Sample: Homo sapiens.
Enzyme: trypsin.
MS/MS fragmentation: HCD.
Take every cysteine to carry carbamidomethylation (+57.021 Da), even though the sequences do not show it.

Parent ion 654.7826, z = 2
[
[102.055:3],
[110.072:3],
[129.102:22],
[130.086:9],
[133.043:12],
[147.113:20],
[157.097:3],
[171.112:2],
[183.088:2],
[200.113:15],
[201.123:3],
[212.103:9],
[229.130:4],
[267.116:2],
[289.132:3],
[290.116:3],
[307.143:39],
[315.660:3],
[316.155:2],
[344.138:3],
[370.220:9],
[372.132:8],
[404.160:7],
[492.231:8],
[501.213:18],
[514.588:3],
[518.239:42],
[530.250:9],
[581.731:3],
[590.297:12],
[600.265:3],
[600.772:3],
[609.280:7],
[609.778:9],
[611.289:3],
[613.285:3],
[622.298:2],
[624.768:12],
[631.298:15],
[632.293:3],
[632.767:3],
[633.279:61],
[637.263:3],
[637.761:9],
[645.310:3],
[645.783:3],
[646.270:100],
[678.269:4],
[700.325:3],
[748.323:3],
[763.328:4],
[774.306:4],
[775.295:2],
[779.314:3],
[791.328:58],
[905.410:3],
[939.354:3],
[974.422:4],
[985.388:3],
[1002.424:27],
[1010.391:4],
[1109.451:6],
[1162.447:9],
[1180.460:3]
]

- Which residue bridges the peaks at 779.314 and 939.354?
  Peak-to-peak difference 160.040; matches cysteine (C) with carbamidomethylation, residue mass 160.031.

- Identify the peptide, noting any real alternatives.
  [Carbamyl]-RVACTCPNCK - confident

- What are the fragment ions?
  147.11 is y_1 +K | 307.14 is y_2 +C | 518.24 is y_4 +PN | 678.27 is y_5 +C | 779.31 is y_6 +T | 939.35 is y_7 +C | 1010.39 is y_8 +A | 1109.45 is y_9 +V | 200.11 is b_1 +[Carbamyl]-R | 370.22 is b_3 +VA | 530.25 is b_4 +C | 631.30 is b_5 +T | 316.16 is b_5++ | 791.33 is b_6 +C | 1002.42 is b_8 +PN | 1162.45 is b_9 +C | 581.73 is b_9++ | 129.10 is y_1-H2O | 130.09 is y_1-NH3 | 289.13 is y_2-H2O | 290.12 is y_2-NH3 | 404.16 is y_3-NH3 | 501.21 is y_4-NH3 | 613.29 is b_5-H2O | 774.31 is b_6-NH3 | 985.39 is b_8-NH3 | 763.33 is a_6 | 645.78 is parent-H2O++ | 646.27 is parent-NH3++ | 171.11 is internal VA | 212.10 is internal PN | 372.13 is internal CPN | 133.04 is immonium C(cam)

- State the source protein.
  Transcription factor Sp3 (SP3, Q02447), residues 597 to 606.

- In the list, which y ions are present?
  y1, y2, y4, y5, y6, y7, y8 and y9.

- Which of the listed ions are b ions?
  b1, b3, b4, b5, b6, b8 and b9.

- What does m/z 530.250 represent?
  Ion: b_4. m/z: 530.250. Corresponds to the first 4 residues (RVAC), charge 1+.